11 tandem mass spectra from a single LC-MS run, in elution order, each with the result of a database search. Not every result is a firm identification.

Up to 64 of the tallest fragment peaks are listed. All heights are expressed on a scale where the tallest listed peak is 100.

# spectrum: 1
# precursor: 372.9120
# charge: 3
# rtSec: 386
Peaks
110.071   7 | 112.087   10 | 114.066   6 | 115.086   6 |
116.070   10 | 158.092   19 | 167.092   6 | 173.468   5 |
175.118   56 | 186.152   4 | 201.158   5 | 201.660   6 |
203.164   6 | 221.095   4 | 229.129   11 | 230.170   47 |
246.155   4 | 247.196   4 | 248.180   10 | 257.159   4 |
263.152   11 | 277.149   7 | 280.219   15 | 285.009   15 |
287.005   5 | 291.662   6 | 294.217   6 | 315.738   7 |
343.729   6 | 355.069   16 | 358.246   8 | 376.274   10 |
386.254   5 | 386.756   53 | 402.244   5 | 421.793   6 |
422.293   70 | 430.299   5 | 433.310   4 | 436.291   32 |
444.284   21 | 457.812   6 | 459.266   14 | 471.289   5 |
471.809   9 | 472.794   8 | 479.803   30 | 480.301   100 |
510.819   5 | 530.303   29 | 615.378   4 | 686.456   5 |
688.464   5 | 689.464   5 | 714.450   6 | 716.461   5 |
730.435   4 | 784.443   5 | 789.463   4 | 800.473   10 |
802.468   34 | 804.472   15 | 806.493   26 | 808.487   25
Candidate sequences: {"[+229.1629]-K[+229.1629]AGGVAR": 0.95}
Modified residues: a TMT 6/10/11-plex tag on the N-terminus and a TMT 6/10/11-plex tag on K1; Protein's organism: Chaetomium thermophilum
Peak labels:
* 112.09 = imm(R-17)
* 158.09 = y1-17
* 175.12 = y1
* 229.13 = y2-17
* 230.17 = tag ion
* 246.16 = y2
* 294.22 = b1^2+
* 358.25 = b3^2+
* 386.76 = b4^2+
* 402.24 = y4
* 436.29 = b5^2+
* 459.27 = y5
* 471.81 = b6^2+
* 530.30 = y6

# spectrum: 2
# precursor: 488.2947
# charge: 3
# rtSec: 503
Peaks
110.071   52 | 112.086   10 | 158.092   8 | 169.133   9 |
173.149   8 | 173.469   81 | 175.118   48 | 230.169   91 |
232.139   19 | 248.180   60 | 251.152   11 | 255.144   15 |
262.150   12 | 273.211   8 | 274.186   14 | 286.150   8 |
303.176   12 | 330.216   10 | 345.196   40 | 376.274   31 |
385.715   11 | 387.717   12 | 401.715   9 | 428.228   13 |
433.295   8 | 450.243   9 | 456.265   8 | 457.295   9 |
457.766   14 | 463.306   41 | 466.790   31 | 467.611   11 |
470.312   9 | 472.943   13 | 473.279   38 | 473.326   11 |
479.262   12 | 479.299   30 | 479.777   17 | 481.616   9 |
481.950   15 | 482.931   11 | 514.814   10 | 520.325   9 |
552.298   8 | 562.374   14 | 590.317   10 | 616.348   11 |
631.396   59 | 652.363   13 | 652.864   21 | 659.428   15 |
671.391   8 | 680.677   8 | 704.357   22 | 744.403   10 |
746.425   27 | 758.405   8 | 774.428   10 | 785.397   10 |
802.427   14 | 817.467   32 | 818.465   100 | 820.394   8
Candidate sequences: no confident match

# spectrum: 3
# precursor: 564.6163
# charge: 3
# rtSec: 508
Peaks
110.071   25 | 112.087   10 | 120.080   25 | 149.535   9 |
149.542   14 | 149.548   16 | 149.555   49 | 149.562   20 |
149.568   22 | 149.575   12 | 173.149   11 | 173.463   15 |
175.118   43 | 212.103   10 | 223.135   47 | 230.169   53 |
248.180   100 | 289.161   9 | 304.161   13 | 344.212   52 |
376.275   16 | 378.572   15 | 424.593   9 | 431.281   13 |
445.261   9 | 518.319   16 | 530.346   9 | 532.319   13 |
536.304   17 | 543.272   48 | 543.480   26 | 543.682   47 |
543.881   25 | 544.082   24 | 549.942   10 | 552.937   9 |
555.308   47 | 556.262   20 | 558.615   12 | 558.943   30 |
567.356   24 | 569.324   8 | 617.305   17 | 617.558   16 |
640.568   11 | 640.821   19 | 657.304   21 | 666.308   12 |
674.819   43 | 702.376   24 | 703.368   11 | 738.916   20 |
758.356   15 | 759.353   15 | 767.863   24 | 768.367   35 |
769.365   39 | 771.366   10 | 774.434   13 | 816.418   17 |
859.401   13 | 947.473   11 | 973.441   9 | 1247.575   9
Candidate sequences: {"[+229.1629]-NPNFNTTNDNRR": 0.75}
Peak labels:
* 112.09 = imm(R-17)
* 120.08 = imm(F)
* 175.12 = y1
* 223.14 = y3^2+
* 230.17 = tag ion
* 344.21 = b1
* 445.26 = y3
* 555.31 = b3
* 558.62 = prec-18^3+
* 558.94 = prec-17^3+
* 657.30 = y5-17
* 666.31 = y11-17^2+
* 674.82 = y11^2+
* 702.38 = b4
* 758.36 = y6-17
* 816.42 = b5
* 859.40 = y7-17
* 973.44 = y8-17
* 1247.58 = b9

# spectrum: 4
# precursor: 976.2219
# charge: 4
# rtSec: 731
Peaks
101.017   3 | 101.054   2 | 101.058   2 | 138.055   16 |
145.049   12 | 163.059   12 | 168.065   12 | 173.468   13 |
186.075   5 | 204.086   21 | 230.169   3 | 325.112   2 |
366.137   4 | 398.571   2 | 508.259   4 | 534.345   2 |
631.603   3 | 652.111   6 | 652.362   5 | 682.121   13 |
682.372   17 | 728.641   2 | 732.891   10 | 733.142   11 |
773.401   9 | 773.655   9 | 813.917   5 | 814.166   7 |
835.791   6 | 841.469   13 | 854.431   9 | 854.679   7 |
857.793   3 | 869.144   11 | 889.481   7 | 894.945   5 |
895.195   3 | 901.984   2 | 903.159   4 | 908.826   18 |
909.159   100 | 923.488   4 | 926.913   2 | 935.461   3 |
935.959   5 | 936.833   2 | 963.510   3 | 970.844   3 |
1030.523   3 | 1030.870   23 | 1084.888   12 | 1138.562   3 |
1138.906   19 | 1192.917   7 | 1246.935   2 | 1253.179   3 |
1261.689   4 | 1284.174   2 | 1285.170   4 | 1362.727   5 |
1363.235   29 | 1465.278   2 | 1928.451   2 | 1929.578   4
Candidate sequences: no peptide assigned

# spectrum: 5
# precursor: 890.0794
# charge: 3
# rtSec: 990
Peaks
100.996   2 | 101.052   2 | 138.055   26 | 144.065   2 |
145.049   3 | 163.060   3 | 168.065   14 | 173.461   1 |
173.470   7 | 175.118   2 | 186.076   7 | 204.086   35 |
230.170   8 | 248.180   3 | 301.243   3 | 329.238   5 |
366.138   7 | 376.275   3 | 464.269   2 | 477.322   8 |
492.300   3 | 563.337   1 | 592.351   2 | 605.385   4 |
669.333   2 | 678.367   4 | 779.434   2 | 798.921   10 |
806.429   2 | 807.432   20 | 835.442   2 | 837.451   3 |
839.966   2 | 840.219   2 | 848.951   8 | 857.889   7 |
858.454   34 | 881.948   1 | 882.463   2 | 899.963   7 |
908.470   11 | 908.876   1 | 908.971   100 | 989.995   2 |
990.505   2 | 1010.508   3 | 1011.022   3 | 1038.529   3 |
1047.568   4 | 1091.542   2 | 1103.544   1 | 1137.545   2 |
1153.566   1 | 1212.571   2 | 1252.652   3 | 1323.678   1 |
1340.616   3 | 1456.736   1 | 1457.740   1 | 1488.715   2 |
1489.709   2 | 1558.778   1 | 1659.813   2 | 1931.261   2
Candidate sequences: none found

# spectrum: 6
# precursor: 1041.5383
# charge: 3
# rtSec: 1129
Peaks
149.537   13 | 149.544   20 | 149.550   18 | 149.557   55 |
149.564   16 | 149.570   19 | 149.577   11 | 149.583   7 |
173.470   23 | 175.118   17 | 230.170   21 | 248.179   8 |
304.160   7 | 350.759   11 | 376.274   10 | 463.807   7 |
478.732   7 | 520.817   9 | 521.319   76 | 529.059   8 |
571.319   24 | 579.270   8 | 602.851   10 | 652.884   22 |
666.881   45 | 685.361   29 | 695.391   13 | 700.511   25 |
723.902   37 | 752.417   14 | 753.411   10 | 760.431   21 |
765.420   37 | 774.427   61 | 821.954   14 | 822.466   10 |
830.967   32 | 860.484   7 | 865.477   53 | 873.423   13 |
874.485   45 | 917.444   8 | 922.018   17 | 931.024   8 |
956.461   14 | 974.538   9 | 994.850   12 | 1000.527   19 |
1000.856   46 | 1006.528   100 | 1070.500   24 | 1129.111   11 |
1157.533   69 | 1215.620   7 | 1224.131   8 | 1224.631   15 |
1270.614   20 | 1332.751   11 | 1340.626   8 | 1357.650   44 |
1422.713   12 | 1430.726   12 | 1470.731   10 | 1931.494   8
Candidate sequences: no reliable match

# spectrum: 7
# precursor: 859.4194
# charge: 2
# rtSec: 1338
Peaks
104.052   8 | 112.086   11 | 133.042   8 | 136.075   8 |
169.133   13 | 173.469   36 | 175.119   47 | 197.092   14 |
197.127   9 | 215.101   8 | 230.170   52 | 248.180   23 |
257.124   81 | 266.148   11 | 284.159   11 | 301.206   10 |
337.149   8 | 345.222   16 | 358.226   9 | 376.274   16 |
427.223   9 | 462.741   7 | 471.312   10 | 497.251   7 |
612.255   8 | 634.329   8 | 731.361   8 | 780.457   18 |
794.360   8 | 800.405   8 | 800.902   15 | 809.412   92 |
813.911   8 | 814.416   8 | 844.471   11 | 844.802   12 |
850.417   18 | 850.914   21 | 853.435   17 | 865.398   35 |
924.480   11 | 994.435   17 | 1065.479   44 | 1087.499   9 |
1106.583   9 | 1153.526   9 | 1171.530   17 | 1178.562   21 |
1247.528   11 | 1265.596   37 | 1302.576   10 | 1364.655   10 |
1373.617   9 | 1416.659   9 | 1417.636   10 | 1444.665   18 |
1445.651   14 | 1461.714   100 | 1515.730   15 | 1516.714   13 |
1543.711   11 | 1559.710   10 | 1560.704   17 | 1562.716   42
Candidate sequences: unassigned

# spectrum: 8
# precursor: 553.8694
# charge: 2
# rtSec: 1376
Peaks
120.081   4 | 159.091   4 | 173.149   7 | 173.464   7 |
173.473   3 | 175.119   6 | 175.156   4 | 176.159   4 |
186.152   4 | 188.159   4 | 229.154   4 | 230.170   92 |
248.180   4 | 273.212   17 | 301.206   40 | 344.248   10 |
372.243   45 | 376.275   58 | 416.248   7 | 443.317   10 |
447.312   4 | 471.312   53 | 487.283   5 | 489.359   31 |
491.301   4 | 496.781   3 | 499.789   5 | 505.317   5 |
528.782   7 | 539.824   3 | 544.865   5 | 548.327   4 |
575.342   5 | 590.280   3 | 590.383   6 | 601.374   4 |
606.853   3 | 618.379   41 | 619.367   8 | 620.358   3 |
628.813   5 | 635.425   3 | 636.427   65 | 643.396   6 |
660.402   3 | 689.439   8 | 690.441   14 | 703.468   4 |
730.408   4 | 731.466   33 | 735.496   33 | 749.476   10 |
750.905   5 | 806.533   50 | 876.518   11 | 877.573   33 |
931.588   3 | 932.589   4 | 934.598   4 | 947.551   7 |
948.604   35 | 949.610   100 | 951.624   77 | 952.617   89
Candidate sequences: unknown

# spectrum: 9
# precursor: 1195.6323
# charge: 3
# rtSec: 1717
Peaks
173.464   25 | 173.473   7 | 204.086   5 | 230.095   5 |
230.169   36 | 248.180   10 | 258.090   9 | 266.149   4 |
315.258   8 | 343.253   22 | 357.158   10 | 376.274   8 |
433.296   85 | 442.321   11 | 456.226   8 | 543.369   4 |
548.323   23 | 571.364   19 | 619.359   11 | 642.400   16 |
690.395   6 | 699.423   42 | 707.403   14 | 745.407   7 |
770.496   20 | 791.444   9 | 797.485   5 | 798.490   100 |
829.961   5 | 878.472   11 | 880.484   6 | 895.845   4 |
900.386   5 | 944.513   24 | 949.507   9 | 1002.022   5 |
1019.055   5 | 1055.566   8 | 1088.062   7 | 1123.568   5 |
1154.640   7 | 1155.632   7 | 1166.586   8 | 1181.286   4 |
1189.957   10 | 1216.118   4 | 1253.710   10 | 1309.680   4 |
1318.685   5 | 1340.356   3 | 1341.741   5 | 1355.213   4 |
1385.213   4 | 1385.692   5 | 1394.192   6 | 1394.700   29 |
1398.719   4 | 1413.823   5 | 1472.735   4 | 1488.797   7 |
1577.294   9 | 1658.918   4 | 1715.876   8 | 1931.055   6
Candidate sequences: unknown

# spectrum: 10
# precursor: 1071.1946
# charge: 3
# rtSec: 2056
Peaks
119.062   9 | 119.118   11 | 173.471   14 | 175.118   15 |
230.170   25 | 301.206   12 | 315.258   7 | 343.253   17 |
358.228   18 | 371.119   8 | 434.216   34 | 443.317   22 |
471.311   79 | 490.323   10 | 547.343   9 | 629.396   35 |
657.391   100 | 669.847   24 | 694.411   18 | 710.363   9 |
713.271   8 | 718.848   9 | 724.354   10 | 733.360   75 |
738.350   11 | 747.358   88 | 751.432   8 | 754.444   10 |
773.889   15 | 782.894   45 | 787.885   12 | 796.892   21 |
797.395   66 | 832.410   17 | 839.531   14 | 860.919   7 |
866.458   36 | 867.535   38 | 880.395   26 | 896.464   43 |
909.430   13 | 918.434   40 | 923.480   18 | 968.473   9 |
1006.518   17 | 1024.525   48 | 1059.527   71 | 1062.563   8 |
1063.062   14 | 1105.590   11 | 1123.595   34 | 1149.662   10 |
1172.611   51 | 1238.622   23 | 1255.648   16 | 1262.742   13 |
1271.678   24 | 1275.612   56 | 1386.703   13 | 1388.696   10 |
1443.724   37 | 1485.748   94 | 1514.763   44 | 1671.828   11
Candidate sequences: unassigned
A peptide near this m/z would explain some peaks: [+229.1629]-AGLWPLPANLPFSDVC[+57.0215]R, charge 2, m/z 1071.57; its peaks: y1 175.12, b2 358.23, y3 434.22, b3 471.31, b4 657.39, b5 754.44, b6 867.54, y7 880.40, b9 1149.66, b10 1262.74, y11 1275.61, y12 1388.70, y13 1485.75, y14 1671.83

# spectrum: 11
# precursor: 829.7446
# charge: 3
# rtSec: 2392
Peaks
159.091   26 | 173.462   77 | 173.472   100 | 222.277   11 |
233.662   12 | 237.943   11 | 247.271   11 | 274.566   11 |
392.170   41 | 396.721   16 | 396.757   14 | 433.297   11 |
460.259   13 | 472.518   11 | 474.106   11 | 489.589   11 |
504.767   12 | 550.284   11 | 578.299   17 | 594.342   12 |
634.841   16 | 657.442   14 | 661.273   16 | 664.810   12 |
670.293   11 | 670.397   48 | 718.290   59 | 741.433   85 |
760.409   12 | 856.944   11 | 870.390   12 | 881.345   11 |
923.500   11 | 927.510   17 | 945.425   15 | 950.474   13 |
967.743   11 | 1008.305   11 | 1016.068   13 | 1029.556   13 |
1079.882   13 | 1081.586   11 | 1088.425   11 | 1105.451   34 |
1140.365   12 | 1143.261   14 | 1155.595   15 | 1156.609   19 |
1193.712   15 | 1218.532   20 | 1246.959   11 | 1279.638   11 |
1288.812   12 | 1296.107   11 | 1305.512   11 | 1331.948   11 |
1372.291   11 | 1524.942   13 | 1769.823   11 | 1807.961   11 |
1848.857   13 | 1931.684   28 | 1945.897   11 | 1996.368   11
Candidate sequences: not identified

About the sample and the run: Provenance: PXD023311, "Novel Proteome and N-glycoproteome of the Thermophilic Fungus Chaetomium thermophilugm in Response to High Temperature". Source organism: Thermochaetoides thermophila. Sample details: strain: CGMCC 3.17990; material: mycelium; medium: CCM medium; time: 3 days growth; temperature: 30, 50 and 55 °C mixed in one TMT set; fraction: 12. Protease: trypsin. How were the spectra acquired? On Q Exactive Plus, using HCD.